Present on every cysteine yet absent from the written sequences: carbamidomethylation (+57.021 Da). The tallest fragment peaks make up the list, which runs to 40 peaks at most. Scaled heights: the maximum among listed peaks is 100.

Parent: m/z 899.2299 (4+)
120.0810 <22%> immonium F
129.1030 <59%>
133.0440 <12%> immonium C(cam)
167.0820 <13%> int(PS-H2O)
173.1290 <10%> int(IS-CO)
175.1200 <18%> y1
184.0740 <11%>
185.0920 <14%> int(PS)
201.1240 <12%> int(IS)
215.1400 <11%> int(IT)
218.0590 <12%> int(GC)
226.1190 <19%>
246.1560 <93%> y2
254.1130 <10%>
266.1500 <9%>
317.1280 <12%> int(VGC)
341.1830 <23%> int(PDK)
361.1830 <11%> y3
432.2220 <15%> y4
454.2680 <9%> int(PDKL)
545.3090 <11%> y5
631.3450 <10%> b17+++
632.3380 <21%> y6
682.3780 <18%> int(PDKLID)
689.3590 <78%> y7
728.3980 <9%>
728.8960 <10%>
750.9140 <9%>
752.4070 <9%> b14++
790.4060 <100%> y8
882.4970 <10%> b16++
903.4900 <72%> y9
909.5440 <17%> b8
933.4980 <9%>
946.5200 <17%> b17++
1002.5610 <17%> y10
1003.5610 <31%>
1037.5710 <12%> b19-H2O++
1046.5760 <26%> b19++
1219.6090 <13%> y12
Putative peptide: KVPDKLIDPSSVSHIFQISPSVGCVITGSIADAR
Confidence: 0.90
Modified residues: only the fixed ones
Calculated mass: 3592.8923 Da
Bond coverage: 16 of 33
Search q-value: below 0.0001
From protein: Proteasome subunit alpha type 6 (pca-1, Q7S051)
Taxon: Neurospora crassa
Precursor neutral mass: 3592.890 Da

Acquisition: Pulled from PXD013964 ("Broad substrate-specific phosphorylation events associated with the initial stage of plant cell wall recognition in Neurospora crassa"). The sample material stems from Neurospora crassa. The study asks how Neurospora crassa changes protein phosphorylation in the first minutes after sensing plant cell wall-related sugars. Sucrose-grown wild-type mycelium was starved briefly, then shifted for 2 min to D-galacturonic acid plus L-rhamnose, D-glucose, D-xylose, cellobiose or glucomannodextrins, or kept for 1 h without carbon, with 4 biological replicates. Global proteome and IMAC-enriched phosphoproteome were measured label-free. The sample: strain: FGSC 2489; genotype: wild type; medium: Vogel's salts, pre-grown on 2% sucrose; treatment: D-galacturonic acid + L-rhamnose; dose: 1 mM each; time: 2 minute. Proteins were proteolysed with trypsin. The mass spectrometer was Q Exactive.